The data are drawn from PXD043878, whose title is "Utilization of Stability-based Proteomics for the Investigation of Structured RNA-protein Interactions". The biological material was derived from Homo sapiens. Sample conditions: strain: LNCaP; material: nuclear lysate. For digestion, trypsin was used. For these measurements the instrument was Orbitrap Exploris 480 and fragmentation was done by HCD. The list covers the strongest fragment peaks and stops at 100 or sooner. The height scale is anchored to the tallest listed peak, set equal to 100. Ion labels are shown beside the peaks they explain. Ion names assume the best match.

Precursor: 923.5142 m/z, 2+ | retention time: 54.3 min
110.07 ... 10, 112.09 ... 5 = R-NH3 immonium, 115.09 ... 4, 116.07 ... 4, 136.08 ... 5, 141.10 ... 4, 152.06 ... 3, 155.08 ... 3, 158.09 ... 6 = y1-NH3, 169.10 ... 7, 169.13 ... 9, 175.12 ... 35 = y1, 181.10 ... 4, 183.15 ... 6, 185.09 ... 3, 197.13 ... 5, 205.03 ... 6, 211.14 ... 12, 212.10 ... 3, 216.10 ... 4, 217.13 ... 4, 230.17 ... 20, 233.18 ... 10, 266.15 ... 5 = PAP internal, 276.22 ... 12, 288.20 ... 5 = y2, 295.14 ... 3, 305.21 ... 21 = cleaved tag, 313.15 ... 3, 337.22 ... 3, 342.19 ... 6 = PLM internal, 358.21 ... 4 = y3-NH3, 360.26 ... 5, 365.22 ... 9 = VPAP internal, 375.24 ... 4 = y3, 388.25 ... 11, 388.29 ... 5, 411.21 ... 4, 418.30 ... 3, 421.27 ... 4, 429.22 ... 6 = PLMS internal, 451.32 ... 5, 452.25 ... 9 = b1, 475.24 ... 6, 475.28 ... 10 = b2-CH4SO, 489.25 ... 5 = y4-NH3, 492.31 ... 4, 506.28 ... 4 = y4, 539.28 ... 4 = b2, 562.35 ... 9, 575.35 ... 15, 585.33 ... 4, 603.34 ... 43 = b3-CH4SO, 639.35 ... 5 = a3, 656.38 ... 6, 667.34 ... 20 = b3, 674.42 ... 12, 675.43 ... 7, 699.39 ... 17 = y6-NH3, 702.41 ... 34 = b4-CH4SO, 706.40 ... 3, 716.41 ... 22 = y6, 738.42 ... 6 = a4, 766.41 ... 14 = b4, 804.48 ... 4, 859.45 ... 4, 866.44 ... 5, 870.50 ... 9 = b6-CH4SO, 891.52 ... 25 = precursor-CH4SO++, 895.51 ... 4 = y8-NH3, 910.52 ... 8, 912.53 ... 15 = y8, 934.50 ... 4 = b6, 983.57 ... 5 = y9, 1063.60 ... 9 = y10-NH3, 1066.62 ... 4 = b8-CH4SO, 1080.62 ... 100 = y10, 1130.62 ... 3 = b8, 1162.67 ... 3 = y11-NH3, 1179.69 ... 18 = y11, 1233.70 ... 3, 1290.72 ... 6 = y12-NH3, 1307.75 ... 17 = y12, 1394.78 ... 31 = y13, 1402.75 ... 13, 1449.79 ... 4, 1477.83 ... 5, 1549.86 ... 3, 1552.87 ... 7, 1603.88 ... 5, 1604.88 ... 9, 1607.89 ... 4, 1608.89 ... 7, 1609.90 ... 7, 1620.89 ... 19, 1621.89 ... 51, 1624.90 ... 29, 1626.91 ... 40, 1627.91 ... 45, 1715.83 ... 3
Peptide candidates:
1. [TMTpro]-M[Oxidation]SQVPAPVPLMSLR - high
Modifications: a TMTpro tag on the N-terminus and oxidation on M1
Elemental formula: C75[13C]7H141N19[15N]2O22S2
Share of listed intensity explained: 51%
Taxon: Homo sapiens